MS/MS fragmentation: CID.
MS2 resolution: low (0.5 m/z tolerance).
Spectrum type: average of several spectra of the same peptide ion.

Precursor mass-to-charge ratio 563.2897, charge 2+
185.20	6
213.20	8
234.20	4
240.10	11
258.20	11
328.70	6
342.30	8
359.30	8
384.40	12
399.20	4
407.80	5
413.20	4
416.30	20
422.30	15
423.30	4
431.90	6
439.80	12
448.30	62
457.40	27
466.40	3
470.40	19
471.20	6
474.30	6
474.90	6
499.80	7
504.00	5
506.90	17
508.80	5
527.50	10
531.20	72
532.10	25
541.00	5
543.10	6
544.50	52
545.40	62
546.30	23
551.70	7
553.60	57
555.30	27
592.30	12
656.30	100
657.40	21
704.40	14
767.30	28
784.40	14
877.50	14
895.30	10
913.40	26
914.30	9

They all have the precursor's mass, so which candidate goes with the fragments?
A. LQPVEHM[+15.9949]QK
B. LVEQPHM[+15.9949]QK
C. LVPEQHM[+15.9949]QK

Choice B (LVEQPHM[+15.9949]QK).

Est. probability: 0.99
Assignments: 185.20 a(2), 213.20 b(2), 258.20 y(2)-17, 328.70 y(5)^2, 342.30 b(3), 422.30 y(3), 423.30 y(3) 13C, 448.30 y(7)-18^2, 457.40 y(7)^2, 470.40 b(4), 471.20 b(4) 13C, 506.90 y(8)^2, 656.30 y(5), 657.40 y(5) 13C, 704.40 b(6), 784.40 y(6), 913.40 y(7), 914.30 y(7) 13C